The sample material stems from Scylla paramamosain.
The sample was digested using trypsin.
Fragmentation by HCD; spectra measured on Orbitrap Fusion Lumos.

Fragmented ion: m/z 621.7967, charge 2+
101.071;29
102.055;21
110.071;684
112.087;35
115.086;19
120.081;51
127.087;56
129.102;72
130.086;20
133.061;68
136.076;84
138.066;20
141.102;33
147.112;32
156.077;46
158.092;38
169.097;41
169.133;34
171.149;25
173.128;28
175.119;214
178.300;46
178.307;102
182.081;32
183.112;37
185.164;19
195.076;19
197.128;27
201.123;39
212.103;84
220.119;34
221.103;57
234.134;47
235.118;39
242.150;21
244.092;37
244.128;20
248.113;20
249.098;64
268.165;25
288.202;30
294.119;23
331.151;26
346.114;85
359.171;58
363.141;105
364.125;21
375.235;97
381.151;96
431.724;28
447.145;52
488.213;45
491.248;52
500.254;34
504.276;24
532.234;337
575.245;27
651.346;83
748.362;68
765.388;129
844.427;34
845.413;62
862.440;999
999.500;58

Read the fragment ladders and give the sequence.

From precursor m/z 621.7967 and charge 2+, the neutral mass comes to 1241.579 Da.

y series, reading in from the C-terminus, initial value water plus a proton (19.018):
y1 175.119: +156.101 = R
y2 288.202: +113.083 = L/I
y3 375.235: +87.033 = S
y4 504.276: +129.041 = E
y5 651.346: +147.070 = F
y6 765.388: +114.042 = N
y7 862.440: +97.052 = P
y8 999.500: +137.060 = H
From the last y ion up to MH+: 243.09 = perhaps D + Q, or E + N, or G + W (order unknown)

Stepping through the b ions from the N-terminus, beginning from a proton (1.007):
b2 244.092: +243.085 = perhaps D + Q, or E + N, or G + W (order unknown)
b3 381.151: +137.059 = H

Together the steps give [243.085 Da]HPNFESLR, with each open stretch written as its mass. L is written for L/I.

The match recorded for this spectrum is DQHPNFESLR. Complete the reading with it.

DQ weighs 243.086, for the gap of 243.085.
Its calculated mass is 1241.579 Da, and the precursor gives 1241.579.

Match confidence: confident, 99%
Peak labels:
immonium Q	101.07
immonium E	102.06
immonium H	110.07
immonium R-NH3	112.09
immonium F	120.08
y1-NH3	158.09
int(SL-CO)	173.13
y1	175.12
int(SL-H2O)	183.11
int(SL)	201.12
int(PN)	212.10
int(HP)	235.12
b2	244.09
y2	288.20
int(PNF)	359.17
b3-H2O	363.14
b3-NH3	364.13
y3	375.24
b3	381.15
y7 2+	431.72
int(PNFE)	488.21
y8-H2O 2+	491.25
y8 2+	500.25
y4	504.28
int(PNFES)	575.25
y5	651.35
y6-NH3	748.36
y6	765.39
y7-H2O	844.43
y7-NH3	845.41
y7	862.44
y8	999.50